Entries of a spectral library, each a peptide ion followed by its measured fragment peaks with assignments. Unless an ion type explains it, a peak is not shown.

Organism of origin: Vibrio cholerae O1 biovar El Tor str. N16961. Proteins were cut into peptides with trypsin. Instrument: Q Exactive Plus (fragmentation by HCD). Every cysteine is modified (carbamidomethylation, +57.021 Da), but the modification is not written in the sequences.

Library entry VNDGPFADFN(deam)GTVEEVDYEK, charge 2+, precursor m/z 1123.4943
[120.081, 14] <imm F>
[129.102, 28] <y1-18>
[130.086, 6] <y1-17>
[136.076, 28] <imm Y>
[147.113, 23] <y1>
[155.081, 11] <int. GP>
[214.119, 10] <b2>
[217.133, 21] <int. PF-28>
[229.117, 6] <int. VE>
[245.128, 13] <int. PF>
[258.144, 15] <y2-18>
[270.108, 10] <int. DGP>
[276.155, 11] <y2>
[287.098, 9] <int. NDG>
[302.149, 14] <int. GPF>
[316.165, 16] <int. PFA>
[329.145, 10] <b3>
[386.164, 6] <b4>
[417.177, 10] <int. DGPF>
[431.192, 34] <int. PFAD>
[439.218, 45] <y3>
[554.245, 63] <y4>
[613.255, 13] <b6-17>
[653.316, 39] <y5>
[684.299, 19] <b7-17>
[693.289, 10] <int. PFADFN(deam)>
[701.322, 12] <b7>
[782.362, 30] <y6>
[816.350, 12] <b8>
[911.400, 36] <y7>
[930.913, 9] <y16(2+)>
[931.413, 12] <y16(2+) isotope>
[1010.461, 18] <y8>
[1111.510, 16] <y9>
[1168.534, 56] <y10>
[1283.562, 100] <y11>
[1430.630, 57] <y12>
[1545.661, 54] <y13>
[1616.696, 22] <y14>
Match probability: 0.99